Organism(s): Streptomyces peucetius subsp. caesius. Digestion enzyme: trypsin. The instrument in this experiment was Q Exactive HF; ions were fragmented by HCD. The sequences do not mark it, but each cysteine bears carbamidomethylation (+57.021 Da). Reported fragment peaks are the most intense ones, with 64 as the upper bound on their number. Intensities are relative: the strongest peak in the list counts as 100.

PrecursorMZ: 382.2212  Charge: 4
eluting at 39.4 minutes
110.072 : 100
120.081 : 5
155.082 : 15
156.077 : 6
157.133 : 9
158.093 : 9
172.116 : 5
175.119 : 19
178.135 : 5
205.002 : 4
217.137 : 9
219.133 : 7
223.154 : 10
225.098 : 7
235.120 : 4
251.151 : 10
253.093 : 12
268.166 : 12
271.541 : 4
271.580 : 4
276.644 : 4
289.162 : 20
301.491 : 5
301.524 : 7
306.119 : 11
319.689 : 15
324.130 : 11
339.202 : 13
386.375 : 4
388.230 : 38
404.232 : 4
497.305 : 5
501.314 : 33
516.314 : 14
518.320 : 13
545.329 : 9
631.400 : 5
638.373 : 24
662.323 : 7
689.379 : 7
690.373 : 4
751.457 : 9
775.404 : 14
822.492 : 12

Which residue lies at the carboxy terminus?
The residue is arginine (R).

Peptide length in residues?
Residues: 15.

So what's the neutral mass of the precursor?
1524.856 Da, obtained as 4 × (m/z − 1.00728).

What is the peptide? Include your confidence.
LADHPGIALHLVGGR (firm)

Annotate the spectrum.
110.072  imm H
155.082  int PG
157.133  a2
158.093  y1-NH3
175.119  y1
223.154  int LH-CO
225.098  int DH-CO
235.120  int HP
251.151  int LH
253.093  int DH
268.166  int PGI
289.162  y3
319.689  y6++
324.130  int ADH
339.202  int PGIA
388.230  y4
501.314  y5
545.329  y11++
638.373  y6
751.457  y7
775.404  b8
822.492  y8

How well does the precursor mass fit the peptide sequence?
The theoretical m/z is 382.2204, which gives an error of +2.1 ppm.